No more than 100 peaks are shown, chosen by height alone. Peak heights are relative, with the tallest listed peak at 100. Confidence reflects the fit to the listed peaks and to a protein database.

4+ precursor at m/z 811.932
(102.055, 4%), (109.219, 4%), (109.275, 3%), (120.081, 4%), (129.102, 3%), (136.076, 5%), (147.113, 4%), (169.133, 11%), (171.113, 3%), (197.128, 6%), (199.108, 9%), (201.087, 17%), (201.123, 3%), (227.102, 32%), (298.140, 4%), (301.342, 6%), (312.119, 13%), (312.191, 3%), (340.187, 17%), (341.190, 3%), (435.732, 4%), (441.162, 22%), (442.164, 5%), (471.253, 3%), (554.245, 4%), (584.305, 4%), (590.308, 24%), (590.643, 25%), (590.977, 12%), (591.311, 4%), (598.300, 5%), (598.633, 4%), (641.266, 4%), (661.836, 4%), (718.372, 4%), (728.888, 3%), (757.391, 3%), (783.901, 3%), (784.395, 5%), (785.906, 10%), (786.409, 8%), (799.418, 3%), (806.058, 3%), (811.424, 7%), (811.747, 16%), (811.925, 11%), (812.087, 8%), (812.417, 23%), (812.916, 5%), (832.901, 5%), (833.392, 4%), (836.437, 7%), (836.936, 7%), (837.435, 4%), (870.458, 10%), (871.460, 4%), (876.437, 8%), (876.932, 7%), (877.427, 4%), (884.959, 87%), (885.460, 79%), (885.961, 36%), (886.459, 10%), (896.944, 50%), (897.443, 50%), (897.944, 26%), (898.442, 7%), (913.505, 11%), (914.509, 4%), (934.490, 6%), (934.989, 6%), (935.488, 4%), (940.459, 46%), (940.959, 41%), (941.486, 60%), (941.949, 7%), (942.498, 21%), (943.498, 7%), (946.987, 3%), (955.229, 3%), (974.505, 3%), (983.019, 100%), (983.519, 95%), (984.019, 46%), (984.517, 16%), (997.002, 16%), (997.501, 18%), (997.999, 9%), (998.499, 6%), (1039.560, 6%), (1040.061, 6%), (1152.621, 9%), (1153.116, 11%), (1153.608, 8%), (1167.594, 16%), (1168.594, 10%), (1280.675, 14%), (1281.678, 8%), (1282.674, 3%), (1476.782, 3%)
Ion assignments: 728.888 (y14(2+)), 757.391 (y15(2+)), 785.906 (y16(2+)), 836.437 (y17(2+)), 884.959 (y18(2+)), 590.308 (y18(3+)), 934.490 (y19(2+)), 983.019 (y20(2+)), 1039.560 (y21(2+)), 1152.621 (y23(2+)), 799.418 (b8), 870.458 (b9), 435.732 (b9(2+)), 941.486 (b10), 471.253 (b10(2+)), 1167.594 (b12), 584.305 (b12(2+)), 1280.675 (b13), 1476.782 (b15), 876.437 (y18-NH3(2+)), 974.505 (y20-NH3(2+)), 913.505 (a10), 811.925 (prec(4+)), 169.133 (internal PV-CO), 171.113 (internal GI), 197.128 (internal PV), 199.108 (internal PT), 227.102 (internal PE), 298.140 (internal APE), 340.187 (internal PEL), 102.055 (E immonium), 341.190 (internal PEL M+1), 590.643 (y18(3+) M+1), 590.977 (y18(3+) M+2), 591.311 (y18(3+) M+3), 786.409 (y16(2+) M+1), 836.936 (y17(2+) M+1), 837.435 (y17(2+) M+2), 871.460 (b9 M+1), 876.932 (y18-NH3(2+) M+1), 877.427 (y18-NH3(2+) M+2), 885.460 (y18(2+) M+1), 885.961 (y18(2+) M+2), 886.459 (y18(2+) M+3), 914.509 (a10 M+1), 934.989 (y19(2+) M+1), 935.488 (y19(2+) M+2), 942.498 (b10 M+1), 943.498 (b10 M+2), 983.519 (y20(2+) M+1), 984.019 (y20(2+) M+2), 984.517 (y20(2+) M+3), 1040.061 (y21(2+) M+1), 1153.116 (y23(2+) M+1), 1153.608 (y23(2+) M+2), 1168.594 (b12 M+1), 1281.678 (b13 M+1), 1282.674 (b13 M+2)
Best candidate: AMRGIVNGAAPELPVPTGGPMAGAREQALAVSR - almost certain
Molecular formula: C138H234N44O42S2 | Calculated mass: 3243.6969 Da | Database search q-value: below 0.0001 | Measured neutral mass: 3243.699 Da

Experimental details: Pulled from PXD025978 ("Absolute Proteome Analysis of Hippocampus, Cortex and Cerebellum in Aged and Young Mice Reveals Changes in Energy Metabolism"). The sample analysed here came from Mus musculus. Brain regions lysed in SDS; MED FASP digestion with LysC then trypsin without cysteine alkylation; LC-MS/MS on Q Exactive HF; MaxQuant analysis with total protein approach quantification. The sample: strain: C57BL/10J; extract: SDS lysate, MED FASP LysC and trypsin digest. Cleavage enzyme: trypsin. Precursors were fragmented using HCD; instrument: Q Exactive HF.